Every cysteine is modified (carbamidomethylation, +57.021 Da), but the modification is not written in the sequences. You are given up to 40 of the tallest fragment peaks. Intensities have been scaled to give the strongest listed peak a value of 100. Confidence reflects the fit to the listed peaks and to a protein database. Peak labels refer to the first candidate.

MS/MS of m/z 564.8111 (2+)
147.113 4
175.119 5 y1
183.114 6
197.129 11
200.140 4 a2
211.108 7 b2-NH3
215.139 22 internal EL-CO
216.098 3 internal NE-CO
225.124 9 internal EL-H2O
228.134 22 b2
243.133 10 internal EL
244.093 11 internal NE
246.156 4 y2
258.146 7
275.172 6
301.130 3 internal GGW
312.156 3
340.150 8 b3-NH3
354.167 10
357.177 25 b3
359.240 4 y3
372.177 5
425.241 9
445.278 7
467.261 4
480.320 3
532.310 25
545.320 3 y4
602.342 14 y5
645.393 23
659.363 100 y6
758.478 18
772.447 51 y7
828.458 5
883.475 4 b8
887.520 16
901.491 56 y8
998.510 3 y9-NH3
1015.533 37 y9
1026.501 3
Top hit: INELGGWLAR - 0.99
Elemental formula: C51H81N15O14 | Theoretical neutral mass: 1127.6087 Da | Precursor mass error: -1.0 ppm | Explained intensity: 71% | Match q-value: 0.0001 | Organism: Trichoplusia ni | Neutral mass: 1127.608 Da

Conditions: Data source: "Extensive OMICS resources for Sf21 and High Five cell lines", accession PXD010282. Species listed for the study: Spodoptera frugiperda and Trichoplusia ni. Sample conditions: strain: High Five; material: cells; extract: tryptic peptides, high pH reversed-phase prefractionated; method: MaxQuant Andromeda peak list, HCD FTMS. The peptides come from proteins digested with trypsin. Where isotope peaks gave a fragment's charge, it was converted to its singly charged m/z.